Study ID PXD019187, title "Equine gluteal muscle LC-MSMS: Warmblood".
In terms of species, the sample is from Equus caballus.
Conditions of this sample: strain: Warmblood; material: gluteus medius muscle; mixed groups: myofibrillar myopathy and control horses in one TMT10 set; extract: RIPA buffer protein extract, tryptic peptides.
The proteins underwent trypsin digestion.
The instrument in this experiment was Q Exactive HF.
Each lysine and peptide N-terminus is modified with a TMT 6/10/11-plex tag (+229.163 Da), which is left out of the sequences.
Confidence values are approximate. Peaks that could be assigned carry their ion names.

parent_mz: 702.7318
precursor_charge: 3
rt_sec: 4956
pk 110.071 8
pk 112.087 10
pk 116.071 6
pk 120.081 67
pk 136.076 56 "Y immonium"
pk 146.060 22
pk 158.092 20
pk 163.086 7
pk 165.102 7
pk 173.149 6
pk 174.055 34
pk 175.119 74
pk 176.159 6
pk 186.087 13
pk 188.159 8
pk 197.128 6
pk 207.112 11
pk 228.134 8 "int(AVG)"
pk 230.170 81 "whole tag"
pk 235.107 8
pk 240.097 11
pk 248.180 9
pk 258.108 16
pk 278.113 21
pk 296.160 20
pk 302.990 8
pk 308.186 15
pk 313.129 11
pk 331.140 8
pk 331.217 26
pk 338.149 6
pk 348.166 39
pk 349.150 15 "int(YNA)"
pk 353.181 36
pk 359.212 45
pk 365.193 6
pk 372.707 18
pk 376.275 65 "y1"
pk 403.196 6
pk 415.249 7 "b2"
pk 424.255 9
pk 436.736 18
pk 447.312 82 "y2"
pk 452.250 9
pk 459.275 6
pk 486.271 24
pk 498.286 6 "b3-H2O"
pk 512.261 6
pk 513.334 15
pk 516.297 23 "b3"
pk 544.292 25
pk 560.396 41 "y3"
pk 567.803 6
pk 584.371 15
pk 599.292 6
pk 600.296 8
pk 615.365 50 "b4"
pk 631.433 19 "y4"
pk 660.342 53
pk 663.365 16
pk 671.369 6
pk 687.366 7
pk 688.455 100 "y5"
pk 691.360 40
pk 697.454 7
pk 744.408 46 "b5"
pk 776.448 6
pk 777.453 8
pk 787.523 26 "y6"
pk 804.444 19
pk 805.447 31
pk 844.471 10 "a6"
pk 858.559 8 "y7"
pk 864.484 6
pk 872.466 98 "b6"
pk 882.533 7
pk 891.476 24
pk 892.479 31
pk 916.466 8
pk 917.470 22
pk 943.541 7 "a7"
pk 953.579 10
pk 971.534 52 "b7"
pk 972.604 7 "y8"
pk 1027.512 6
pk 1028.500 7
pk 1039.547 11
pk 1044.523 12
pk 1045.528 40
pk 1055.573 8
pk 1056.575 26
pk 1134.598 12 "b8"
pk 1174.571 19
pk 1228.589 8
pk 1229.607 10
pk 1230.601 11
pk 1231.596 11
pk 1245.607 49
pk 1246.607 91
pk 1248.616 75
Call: GQTVEQVYNAVGALAK (99%)
Molecular formula: C88[13C]8H158N22[15N]2O28 | Calculated mass: 2105.1886 Da | Mass error: -7.2 ppm | Explained intensity: 36% | Cleavages seen: 14 of 15 | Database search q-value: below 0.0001 | Organism: Equus caballus